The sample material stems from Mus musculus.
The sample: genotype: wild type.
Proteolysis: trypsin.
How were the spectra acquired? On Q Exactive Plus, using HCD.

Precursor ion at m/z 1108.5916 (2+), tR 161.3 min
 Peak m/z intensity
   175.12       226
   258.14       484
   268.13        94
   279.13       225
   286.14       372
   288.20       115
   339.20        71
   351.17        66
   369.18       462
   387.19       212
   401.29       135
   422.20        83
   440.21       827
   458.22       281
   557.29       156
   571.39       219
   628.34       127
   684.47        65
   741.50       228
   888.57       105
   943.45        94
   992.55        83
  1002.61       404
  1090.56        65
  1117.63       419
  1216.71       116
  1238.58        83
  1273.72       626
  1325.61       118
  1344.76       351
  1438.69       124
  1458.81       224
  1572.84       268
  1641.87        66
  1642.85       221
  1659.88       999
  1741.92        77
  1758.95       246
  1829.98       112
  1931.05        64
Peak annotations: y(1) +R (175.12), y(2) +L (288.20), y(3) +L (401.29), y(5) +GL (571.39), y(6) +L (684.47), y(7) +G (741.50), y(8) +F (888.57), y(9) +N (1002.61), y(10) +D (1117.63), y(11) +V (1216.71), y(12) +G (1273.72), y(13) +A (1344.76), y(14) +N (1458.81), y(15) +N (1572.84), y(16) +S (1659.88), y(17) +V (1758.95), y(18) +A (1829.98), b(2) +[+57.0215]-DL (286.14), b(3) +T (387.19), b(4) +A (458.22), b(5) +V (557.29), b(9) (943.45), y(16)-H2O (1641.87), y(16)-NH3 (1642.85), y(17)-NH3 (1741.92), b(2)-H2O (268.13), b(3)-H2O (369.18), b(4)-H2O (440.21), a(2) (258.14)
First choice: [+57.0215]-DLTAVSNNAGVDNFGLGLLLR 55%; else D[+57.0215]LTAVSNNAGVDNFGLGLLLR 15%